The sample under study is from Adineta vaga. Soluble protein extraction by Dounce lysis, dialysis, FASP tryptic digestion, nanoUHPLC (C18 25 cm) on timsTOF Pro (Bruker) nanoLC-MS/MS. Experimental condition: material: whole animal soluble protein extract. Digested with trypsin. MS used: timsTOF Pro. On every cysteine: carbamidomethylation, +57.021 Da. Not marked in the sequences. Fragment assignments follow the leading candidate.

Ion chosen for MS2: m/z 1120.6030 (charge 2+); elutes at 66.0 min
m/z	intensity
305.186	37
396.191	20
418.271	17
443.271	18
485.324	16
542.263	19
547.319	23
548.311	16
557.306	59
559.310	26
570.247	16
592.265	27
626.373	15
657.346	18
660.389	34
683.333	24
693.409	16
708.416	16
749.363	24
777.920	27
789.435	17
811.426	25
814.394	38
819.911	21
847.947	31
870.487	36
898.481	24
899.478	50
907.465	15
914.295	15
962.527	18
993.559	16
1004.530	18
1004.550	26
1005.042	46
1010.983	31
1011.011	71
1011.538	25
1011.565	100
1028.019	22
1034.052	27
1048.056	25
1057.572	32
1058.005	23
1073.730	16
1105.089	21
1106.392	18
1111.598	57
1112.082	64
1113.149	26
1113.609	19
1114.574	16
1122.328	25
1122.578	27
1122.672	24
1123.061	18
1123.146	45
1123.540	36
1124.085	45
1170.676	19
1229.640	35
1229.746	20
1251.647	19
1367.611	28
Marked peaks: 305.19 [y3], 418.27 [y4], 547.32 [y5], 557.31 [b5], 660.39 [y6], 789.44 [y7], 870.49 [a8], 898.48 [b8], 993.56 [b9-H2O], 1011.57 [b9], 1057.57 [y11-H2O], 1111.60 [prec-H2O++], 1112.08 [prec-NH3++], 1114.57 [y12-H2O], 1229.64 [y13]
Matches:
1. ALTRDPMLLPGGGATEIELASK | high
Elemental formula: C97H166N26O32S
Precursor mass error: +1.4 ppm
Intensity explained: 32%
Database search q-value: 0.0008
Measured neutral mass: 2239.191 Da
Residues the ladder does not order: A1-D5, P6-L8, P10-T15, A20-K22